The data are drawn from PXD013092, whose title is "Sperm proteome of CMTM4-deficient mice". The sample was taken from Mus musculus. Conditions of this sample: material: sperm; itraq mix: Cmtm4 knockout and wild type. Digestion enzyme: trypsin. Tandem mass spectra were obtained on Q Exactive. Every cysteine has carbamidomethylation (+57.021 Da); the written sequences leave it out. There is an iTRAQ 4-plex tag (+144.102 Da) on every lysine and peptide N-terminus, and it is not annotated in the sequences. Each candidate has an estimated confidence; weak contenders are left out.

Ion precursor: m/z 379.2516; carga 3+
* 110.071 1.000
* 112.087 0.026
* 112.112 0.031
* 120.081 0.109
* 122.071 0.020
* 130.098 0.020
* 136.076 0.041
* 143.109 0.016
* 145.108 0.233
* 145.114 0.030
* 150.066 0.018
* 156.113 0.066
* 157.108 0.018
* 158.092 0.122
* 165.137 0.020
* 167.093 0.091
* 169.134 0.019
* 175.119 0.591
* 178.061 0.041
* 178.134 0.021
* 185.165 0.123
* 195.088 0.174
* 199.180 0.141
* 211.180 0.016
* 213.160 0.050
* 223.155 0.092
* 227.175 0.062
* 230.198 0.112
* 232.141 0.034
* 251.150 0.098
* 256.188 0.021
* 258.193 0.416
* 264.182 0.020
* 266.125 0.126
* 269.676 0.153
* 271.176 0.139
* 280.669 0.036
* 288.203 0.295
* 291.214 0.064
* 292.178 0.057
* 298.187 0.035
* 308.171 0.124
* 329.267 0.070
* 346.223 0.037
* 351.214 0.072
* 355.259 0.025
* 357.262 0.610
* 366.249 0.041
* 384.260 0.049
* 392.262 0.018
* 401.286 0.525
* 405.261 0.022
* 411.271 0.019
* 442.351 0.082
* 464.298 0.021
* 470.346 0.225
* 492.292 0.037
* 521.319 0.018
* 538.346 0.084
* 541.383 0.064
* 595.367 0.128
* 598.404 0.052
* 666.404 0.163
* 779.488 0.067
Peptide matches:
- LVIAGHLLR (0.99)
PTMs: only the fixed ones | Mass error: -2.6 ppm | Matched intensity: 86% | Cleavages seen: 8 of 8 | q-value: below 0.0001 | From protein: Short-chain specific acyl-CoA dehydrogenase, mitochondrial (Acads, Q07417) | Position in protein: 400-408
What each peak is:
* 110.071 1.000 "immonium H"
* 112.087 0.026 "immonium R-NH3"
* 112.112 0.031 "?"
* 120.081 0.109 "?"
* 122.071 0.020 "?"
* 130.098 0.020 "?"
* 136.076 0.041 "?"
* 143.109 0.016 "?"
* 145.108 0.233 "intact tag"
* 145.114 0.030 "?"
* 150.066 0.018 "?"
* 156.113 0.066 "?"
* 157.108 0.018 "y1-H2O"
* 158.092 0.122 "y1-NH3"
* 165.137 0.020 "?"
* 167.093 0.091 "int. GH-CO"
* 169.134 0.019 "?"
* 175.119 0.591 "y1"
* 178.061 0.041 "?"
* 178.134 0.021 "?"
* 185.165 0.123 "int. VI-CO"
* 195.088 0.174 "int. GH"
* 199.180 0.141 "int. LL-CO"
* 211.180 0.016 "?"
* 213.160 0.050 "int. VI"
* 223.155 0.092 "int. HL-CO"
* 227.175 0.062 "int. LL"
* 230.198 0.112 "a1"
* 232.141 0.034 "?"
* 251.150 0.098 "int. HL"
* 256.188 0.021 "?"
* 258.193 0.416 "b1"
* 264.182 0.020 "?"
* 266.125 0.126 "int. AGH"
* 269.676 0.153 "y4^2"
* 271.176 0.139 "y2-NH3"
* 280.669 0.036 "?"
* 288.203 0.295 "y2"
* 291.214 0.064 "?"
* 292.178 0.057 "?"
* 298.187 0.035 "y5^2"
* 308.171 0.124 "int. GHL"
* 329.267 0.070 "a2"
* 346.223 0.037 "?"
* 351.214 0.072 "?"
* 355.259 0.025 "?"
* 357.262 0.610 "b2"
* 366.249 0.041 "?"
* 384.260 0.049 "y3-NH3"
* 392.262 0.018 "?"
* 401.286 0.525 "y3"
* 405.261 0.022 "?"
* 411.271 0.019 "?"
* 442.351 0.082 "a3"
* 464.298 0.021 "?"
* 470.346 0.225 "b3"
* 492.292 0.037 "?"
* 521.319 0.018 "y4-NH3"
* 538.346 0.084 "y4"
* 541.383 0.064 "b4"
* 595.367 0.128 "y5"
* 598.404 0.052 "b5"
* 666.404 0.163 "y6"
* 779.488 0.067 "y7"